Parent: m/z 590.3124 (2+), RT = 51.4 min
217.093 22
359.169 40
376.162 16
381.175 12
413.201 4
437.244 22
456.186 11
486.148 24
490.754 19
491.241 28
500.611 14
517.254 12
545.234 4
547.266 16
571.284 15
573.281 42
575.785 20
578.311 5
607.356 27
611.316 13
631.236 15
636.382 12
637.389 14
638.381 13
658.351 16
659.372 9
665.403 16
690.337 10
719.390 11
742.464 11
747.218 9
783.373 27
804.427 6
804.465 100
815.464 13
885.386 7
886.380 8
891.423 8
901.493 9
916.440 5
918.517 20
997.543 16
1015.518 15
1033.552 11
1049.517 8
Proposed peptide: FNNPAFQTLK
Probability: 90%
Could also be: none
Mods: none; Elemental formula: C55H82N14O15; Calculated mass: 1178.6084 Da; Intensity explained: 27%; Backbone bonds with an ion: 3 of 9; Neutral mass: 1178.610 Da; Order not fixed by the main ion series: F1-N2, P4-A5, F6-K10
Fragment ions:
y_5	636.382
y_7	804.465
y_8	918.517
b_3	376.162
y_8-NH3	901.493
b_4-NH3	456.186
b_9-H2O	1015.518
int. PAFQTL	658.351

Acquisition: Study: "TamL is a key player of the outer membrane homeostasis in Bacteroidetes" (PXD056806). In terms of species, the sample is from Flavobacterium johnsoniae. The enzyme used for digestion was trypsin. Analysis was carried out on timsTOF Pro.